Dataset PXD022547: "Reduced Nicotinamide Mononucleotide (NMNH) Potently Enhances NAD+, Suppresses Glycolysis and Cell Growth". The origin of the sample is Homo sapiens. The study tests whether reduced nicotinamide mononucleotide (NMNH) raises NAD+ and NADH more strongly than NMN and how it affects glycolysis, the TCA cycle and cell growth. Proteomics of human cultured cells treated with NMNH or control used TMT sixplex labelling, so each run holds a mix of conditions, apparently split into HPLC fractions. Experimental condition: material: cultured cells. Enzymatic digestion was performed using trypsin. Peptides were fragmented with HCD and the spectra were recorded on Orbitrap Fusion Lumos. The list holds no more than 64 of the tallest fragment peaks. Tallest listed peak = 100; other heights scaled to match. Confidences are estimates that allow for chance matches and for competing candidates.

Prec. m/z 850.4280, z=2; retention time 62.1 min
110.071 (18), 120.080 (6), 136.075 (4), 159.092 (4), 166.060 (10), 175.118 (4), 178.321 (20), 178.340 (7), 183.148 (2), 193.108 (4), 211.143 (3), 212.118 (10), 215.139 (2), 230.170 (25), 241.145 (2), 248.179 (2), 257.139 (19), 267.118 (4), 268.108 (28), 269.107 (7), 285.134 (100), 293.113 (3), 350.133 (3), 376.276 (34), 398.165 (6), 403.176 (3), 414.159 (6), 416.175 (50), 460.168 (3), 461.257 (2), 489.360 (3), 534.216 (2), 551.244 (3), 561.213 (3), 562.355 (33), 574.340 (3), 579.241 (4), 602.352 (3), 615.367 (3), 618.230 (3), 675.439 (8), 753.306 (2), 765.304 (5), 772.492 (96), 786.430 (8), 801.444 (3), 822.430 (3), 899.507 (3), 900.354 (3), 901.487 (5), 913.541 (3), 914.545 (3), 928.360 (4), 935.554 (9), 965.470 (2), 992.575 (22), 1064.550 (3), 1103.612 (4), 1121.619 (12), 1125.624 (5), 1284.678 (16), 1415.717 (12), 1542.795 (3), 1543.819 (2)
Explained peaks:
mz,ion
110.071,H immonium
120.080,F immonium
136.075,Y immonium
159.092,W immonium
183.148,internal PL-CO
211.143,internal PL
230.170,whole tag
257.139,a2
269.107,internal HM
285.134,b2
293.113,internal YE
350.133,internal YEG
376.276,y1
398.165,b3-H2O
416.175,b3
551.244,a4
561.213,internal HMYE
562.355,y2
579.241,b4
675.439,y3
765.304,b6
772.492,y4
928.360,b7
935.554,y5
992.575,y6
1103.612,y7-H2O
1121.619,y7
1284.678,y8
1415.717,y9
Top candidate: FHMYEGYPLWK(tmt), 99%
Mods: a TMT 6/10/11-plex tag on K11
Formula: C81[13C]4H115N16[15N]O18S
Bond coverage: 9 of 10
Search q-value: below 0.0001
Protein match: Purine nucleoside phosphorylase (PNP, P00491)
Species: Homo sapiens
Observed mass: 1698.841 Da